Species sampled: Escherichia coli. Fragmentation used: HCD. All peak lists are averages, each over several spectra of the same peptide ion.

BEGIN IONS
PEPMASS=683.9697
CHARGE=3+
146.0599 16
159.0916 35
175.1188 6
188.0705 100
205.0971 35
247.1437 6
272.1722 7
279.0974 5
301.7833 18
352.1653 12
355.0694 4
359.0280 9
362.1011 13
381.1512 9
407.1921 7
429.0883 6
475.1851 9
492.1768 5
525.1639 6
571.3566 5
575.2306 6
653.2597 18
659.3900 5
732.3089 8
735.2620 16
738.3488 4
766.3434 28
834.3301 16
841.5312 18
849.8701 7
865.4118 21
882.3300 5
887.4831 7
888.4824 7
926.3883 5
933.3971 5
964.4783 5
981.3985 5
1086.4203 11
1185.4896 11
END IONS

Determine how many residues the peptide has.
Residues: 16.

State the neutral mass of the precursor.
That works out to 2048.887 Da: (m/z − 1.00728) × 3.

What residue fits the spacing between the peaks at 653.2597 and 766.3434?
With a residue mass of 113.0841, leucine or isoleucine (L/I) matches the gap of 113.0837.

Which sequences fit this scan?
KYDMDLVVC[Carbamidomethyl]GHHQDFW
Certainty: confident
Could also be: nothing close

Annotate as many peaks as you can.
  205.0971 y1 +W
  352.1653 y2 +F
  732.3089 y5 +HQD
  926.3883 y7 +GH
  1086.4203 y8 +C[Carbamidomethyl]
  1185.4896 y9 +V
  407.1921 b3 +KYD
  653.2597 b5 +MD
  766.3434 b6 +L
  865.4118 b7 +V
  964.4783 b8 +V
  849.8701 b14²⁺
  738.3488 a6
  362.1011 int(DMD)
  381.1512 int(HQD)
  475.1851 int(DMDL)
  492.1768 int(C[Carbamidomethyl]GHH)
  525.1639 int(YDMD)
  159.0916 W immonium

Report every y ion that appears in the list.
y1, y2, y5, y7, y8 and y9.

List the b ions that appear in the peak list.
b3, b5, b6, b7, b8 and b14.

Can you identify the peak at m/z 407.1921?
Peak m/z 407.1921 -> b3: the first 3 residues (KYD), charge 1+.

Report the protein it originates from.
Universal stress protein A (uspA, P0AED0), residues 101 to 116.